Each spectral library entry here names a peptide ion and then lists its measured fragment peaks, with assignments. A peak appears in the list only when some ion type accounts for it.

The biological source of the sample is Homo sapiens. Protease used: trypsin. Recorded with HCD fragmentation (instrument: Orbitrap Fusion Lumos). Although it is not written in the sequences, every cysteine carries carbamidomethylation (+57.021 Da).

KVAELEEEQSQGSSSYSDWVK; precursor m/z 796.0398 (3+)
186.086 = 5.4 "int QG" | 216.095 = 7.0 "int QS" | 246.180 = 7.0 "y2" | 258.107 = 4.2 "int EQ" | 259.091 = 6.7 "int EE" | 428.249 = 9.3 "b4" |
432.259 = 8.8 "y3" | 464.730 = 6.6 "b8++" | 541.331 = 11.2 "b5" | 563.272 = 9.2 "b10-H2O++" | 572.275 = 5.1 "b10++" | 613.272 = 8.5 "y11-H2O++" |
634.316 = 14.4 "y5" | 664.814 = 7.4 "b12++" | 670.374 = 18.8 "b6" | 790.034 = 5.5 "prec-H2O+++" | 799.415 = 22.5 "b7" | 884.411 = 29.1 "y7" |
928.457 = 28.2 "b8" | 971.439 = 35.6 "y8" | 1039.489 = 16.2 "b9-NH3" | 1056.515 = 30.4 "b9" | 1058.477 = 17.7 "y9" | 1097.481 = 8.5 "y10-H2O" |
1115.494 = 100.0 "y10" | 1125.529 = 5.4 "b10-H2O" | 1143.545 = 18.7 "b10" | 1226.530 = 8.1 "y11-NH3" | 1243.549 = 13.4 "y11" | 1330.583 = 24.0 "y12"
P(correct): 99%